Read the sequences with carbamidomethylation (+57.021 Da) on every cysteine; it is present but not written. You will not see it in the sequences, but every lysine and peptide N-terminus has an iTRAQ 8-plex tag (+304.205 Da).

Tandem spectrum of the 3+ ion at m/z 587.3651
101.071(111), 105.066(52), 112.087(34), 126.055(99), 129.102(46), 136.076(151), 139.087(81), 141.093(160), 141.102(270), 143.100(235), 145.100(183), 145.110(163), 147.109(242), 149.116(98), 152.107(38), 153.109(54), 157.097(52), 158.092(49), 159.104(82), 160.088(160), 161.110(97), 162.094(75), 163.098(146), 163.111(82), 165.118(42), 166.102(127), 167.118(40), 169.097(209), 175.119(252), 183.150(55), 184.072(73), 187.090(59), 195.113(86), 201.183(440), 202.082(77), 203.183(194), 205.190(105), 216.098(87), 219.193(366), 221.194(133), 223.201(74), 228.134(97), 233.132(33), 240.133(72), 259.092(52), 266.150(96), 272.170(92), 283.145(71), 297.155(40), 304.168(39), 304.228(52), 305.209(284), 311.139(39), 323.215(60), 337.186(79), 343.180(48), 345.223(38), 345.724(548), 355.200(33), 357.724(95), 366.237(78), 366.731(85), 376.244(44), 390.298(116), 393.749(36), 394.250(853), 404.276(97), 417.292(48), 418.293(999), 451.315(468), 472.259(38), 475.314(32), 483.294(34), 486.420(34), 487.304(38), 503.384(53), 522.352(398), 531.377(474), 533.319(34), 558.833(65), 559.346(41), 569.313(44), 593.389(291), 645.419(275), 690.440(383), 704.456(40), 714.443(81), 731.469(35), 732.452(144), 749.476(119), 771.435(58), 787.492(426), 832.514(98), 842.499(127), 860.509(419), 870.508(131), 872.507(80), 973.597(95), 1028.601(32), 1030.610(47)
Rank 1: LINSQLPPAAK
Reliability: 99%
Modifications: only the fixed ones
Molecular formula: C66[13C]14H138N20[15N]2O21
Explained intensity: 56%
Protein: ATP-dependent Clp protease ATPase subunit (MAE_59550, B0JJ69)
Residues: 404-414
Species: Microcystis aeruginosa
Measured neutral mass: 1759.073 Da
Order not shown by the fragments: none
Identified fragments: imm. Q = 101.07, int PA-CO = 141.10, int PP-CO = 167.12, int PA = 169.10, int NS-H2O = 184.07, int PP = 195.11, int NS = 202.08, int SQ = 216.10, int IN = 228.13, int PAA = 240.13, int PPA = 266.15, cleaved tag = 305.21, int PPAA = 337.19, y4^2 = 345.72, a1 = 390.30, y5^2 = 394.25, b1 = 418.29, y1 = 451.32, a2 = 503.38, y2 = 522.35, b2 = 531.38, y3 = 593.39, b3 = 645.42, y4 = 690.44, a4 = 704.46, b4-H2O = 714.44, b4 = 732.45, y5 = 787.49, a5 = 832.51, b5-H2O = 842.50, b5 = 860.51, b6 = 973.60

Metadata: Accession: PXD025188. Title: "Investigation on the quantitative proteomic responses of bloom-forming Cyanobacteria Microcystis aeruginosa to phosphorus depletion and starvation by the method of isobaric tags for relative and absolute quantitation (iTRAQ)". Species: Microcystis aeruginosa. Enzyme: trypsin. The spectra come from Q Exactive HF, and fragmentation was by HCD.